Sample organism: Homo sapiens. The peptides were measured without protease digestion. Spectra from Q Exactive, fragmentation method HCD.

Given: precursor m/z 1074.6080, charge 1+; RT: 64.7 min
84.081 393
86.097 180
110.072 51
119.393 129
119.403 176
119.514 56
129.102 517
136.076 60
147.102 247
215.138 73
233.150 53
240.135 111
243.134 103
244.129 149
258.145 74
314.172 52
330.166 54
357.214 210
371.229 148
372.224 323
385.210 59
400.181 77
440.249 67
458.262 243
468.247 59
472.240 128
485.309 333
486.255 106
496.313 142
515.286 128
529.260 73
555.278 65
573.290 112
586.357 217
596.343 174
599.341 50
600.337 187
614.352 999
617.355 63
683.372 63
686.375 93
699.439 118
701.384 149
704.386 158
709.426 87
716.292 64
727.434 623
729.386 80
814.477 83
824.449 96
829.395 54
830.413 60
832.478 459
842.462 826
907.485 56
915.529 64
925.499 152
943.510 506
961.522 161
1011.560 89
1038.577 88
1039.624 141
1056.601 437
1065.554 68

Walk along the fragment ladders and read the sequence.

Given a precursor m/z of 1074.6080 and a charge of 1+, the neutral mass equals 1073.601 Da.

The y series is read from the C-terminus and starts from water plus a proton (19.018):
y2 233.150: +214.132 = a mass that would fit L/I + T
y? 617.355: +384.205 = residues left unassigned
y? 704.386: +87.031 = S
y? 832.478: +128.092 = K
y? 961.522: +129.044 = E
The last y ion falls 113.09 short of MH+, which corresponds to L/I

Here is the b series, read from the N-terminus and starting from a proton (1.007):
b2 243.134: +242.127 = a mass that would fit E + L/I, or K + N
b3 371.229: +128.095 = K
b4 458.262: +87.033 = S
b5 515.286: +57.024 = G
b6 614.352: +99.066 = V
b7 727.434: +113.082 = L/I
b8 842.462: +115.028 = D
b9 943.510: +101.048 = T
Whole peptide (MH+, less water) minus the last b ion: 113.09 = L/I

Match: LEKSGVLDTL, calculated mass 1073.597 Da. Telling L from I takes more than these masses.

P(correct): 99%
Annotation:
m/z 614.352: b6
m/z 842.462: b8
m/z 727.434: b7
m/z 943.510: b9
m/z 832.478: y8
m/z 1056.601: precursor-H2O
m/z 84.081: imm(K-NH3)
m/z 372.224: int KSGV
m/z 458.262: b4
m/z 586.357: a6
m/z 357.214: int SGVL
m/z 86.097: imm(L/I)
m/z 596.343: b6-H2O
m/z 961.522: y9
m/z 704.386: y7
m/z 925.499: b9-H2O
m/z 244.129: int SGV
m/z 371.229: b3
m/z 515.286: b5
m/z 699.439: a7
m/z 240.135: int EK-H2O
m/z 243.134: b2
m/z 824.449: b8-H2O
m/z 686.375: y7-H2O
m/z 709.426: b7-H2O
m/z 814.477: y8-H2O
m/z 258.145: int EK
m/z 215.138: a2
m/z 617.355: y6
m/z 385.210: int GVLD
m/z 330.166: y3-H2O
m/z 233.150: y2
m/z 599.341: y6-H2O